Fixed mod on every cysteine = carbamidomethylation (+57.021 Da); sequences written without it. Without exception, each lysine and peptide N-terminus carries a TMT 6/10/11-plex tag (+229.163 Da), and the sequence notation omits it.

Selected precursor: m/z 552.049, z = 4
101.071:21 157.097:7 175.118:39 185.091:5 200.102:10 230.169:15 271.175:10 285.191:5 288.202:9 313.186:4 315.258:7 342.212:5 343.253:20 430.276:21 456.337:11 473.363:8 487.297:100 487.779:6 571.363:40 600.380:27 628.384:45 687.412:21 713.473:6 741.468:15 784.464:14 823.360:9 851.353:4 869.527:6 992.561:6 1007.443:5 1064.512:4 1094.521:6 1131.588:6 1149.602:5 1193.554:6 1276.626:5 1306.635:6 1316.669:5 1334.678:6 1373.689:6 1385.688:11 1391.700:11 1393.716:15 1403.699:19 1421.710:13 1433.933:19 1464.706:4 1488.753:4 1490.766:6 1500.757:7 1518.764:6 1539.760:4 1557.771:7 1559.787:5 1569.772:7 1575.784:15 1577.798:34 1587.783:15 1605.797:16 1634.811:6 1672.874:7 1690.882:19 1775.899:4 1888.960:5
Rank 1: LIDGLQIEQGSPSLGAALR, carrying a calcium ion in place of two protons (+37.947 Da) at an undetermined site 90%
Protein match: VWFA domain-containing protein (NEMVEDRAFT_v1g207953, A7S7E3) | Measured neutral mass: 2204.167 Da
Peak annotations: immonium Q at 101.07, int. SP-CO at 157.10, y1 at 175.12, int. SP at 185.09, int. GAA at 200.10, tag ion at 230.17, y2-NH3 at 271.18, y2 at 288.20, int. LGAA at 313.19, a1 at 315.26, y3-NH3 at 342.21, b1 at 343.25, y4 at 430.28, b2 at 456.34, y5 at 487.30, b3 at 571.36, y6 at 600.38, b4 at 628.38, y7 at 687.41, a5 at 713.47, b5 at 741.47, y8 at 784.46, b6 at 869.53, b8-H2O at 1131.59, b8 at 1149.60, b10-H2O at 1316.67, b10 at 1334.68, a11 at 1393.72, b11-H2O at 1403.70, b11 at 1421.71, y14 at 1464.71, a12 at 1490.77, b12-H2O at 1500.76, b12 at 1518.76, y15-H2O at 1559.79, y15 at 1577.80, b13-H2O at 1587.78, b13 at 1605.80, y16 at 1634.81, b15 at 1775.90

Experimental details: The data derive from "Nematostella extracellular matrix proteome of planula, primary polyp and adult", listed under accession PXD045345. The analysed material came from Nematostella vectensis. Experimental condition: material: decellularized mesoglea (extracellular matrix). Digestion was done with trypsin. Data were collected on Q Exactive.